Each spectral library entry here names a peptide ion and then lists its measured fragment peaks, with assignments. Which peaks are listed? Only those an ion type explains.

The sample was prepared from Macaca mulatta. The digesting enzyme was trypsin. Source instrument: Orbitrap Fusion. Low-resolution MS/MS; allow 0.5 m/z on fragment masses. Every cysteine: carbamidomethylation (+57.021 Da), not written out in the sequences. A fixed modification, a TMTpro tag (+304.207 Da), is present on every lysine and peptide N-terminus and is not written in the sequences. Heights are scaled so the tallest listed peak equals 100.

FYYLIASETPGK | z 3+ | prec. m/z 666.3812
451.36 4 y_1
508.35 12 y_2
509.38 2 y_2 isotope
538.31 18 b_6^2+
581.80 5 b_7^2+
605.37 100 y_3
637.34 25 b_8-H2O^2+
646.17 11 b_8^2+
660.36 22 precursor-H2O^3+
697.32 83 b_9^2+
706.46 15 y_4
707.49 6 y_4 isotope
891.44 3 b_4
1004.49 5 b_5
1005.44 2 b_5 isotope
1075.57 7 b_6
1076.56 6 b_6 isotope
1291.60 3 b_8
1292.68 3 b_8 isotope
1392.65 4 b_9
1393.71 3 b_9 isotope
Assignment confidence: 99%

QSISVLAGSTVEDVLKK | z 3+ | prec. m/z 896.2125
433.29 23 b_1
451.31 81 y_1
502.28 30 b_2-H2O
520.32 24 b_2
530.77 25 b_8^2+
548.36 80 y_4^2+
605.86 23 y_5^2+
633.34 33 b_3
665.38 24 b_11-H2O^2+
670.41 25 y_6^2+
702.40 21 b_4-H2O
720.38 35 b_4
801.42 25 b_5-H2O
819.46 84 b_5
820.42 24 b_5 isotope
842.58 49 y_10^2+
878.00 26 y_11^2+
883.64 74 y_2
932.57 71 b_6
933.50 31 b_6 isotope
934.60 40 y_12^2+
996.64 70 y_3
1003.56 63 b_7
1004.51 36 b_7 isotope
1027.57 40 y_14^2+
1060.63 19 b_8
1095.73 30 y_4
1118.62 100 b_16^2+
1128.11 41 y_16^2+
1147.60 20 b_9
1210.77 20 y_5
1339.76 40 y_6
1340.74 28 y_6 isotope
1591.84 45 b_13
1592.81 40 b_13 isotope
Assignment confidence: 99%

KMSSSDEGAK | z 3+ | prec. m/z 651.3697
451.23 31 y_1
579.33 32 y_3
622.83 100 b_6^2+
687.29 56 b_7^2+
708.37 31 y_4
709.36 14 y_4 isotope
715.82 19 b_8^2+
751.17 44 b_9^2+
Assignment confidence: 95%

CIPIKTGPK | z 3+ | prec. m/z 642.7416
451.31 16 y_1
465.24 26 b_1
548.34 32 y_2
550.27 11 a_2
569.90 34 y_5^2+
578.36 55 b_2
579.28 17 b_2 isotope
605.39 39 y_3
610.88 67 b_5^2+
636.72 19 precursor-H2O^3+
661.33 37 b_6^2+
674.92 100 y_7^2+
689.94 52 b_7^2+
706.41 46 y_4
707.38 10 y_4 isotope
731.38 27 y_8^2+
788.40 27 b_4
789.48 12 b_4 isotope
Assignment confidence: 99%

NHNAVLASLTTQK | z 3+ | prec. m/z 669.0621
451.29 100 y_1
512.75 29 b_7^2+
556.30 30 b_2 or b_8^2+
579.41 71 y_2
612.82 24 b_9^2+
680.40 45 y_3
713.89 19 b_11^2+
725.38 17 y_11^2+
741.44 24 b_4
777.92 100 b_12^2+
781.45 71 y_4
782.43 27 y_4 isotope
Assignment confidence: 90%

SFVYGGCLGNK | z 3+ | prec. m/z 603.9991
368.19 6 y_4^2+
448.30 5 y_5^2+
451.31 36 y_1
458.19 7 b_6^2+
476.75 6 y_6^2+
505.25 8 y_7^2+
529.24 16 b_7-H2O^2+
538.22 42 b_7^2+
548.36 14 y_2-NH3
565.32 43 y_2
566.26 12 y_2 isotope
586.81 10 y_8^2+
594.79 55 b_8^2+
598.00 40 precursor-H2O^3+
622.40 100 y_3
623.77 25 b_9^2+
638.35 21 b_3
639.31 5 b_3 isotope
680.32 12 b_10^2+
718.41 6 y_4-NH3
735.43 10 y_4
801.44 19 b_4
802.39 6 b_4 isotope
858.40 7 b_5
915.40 12 b_6
1075.45 18 b_7
1076.51 9 b_7 isotope
Assignment confidence: 99%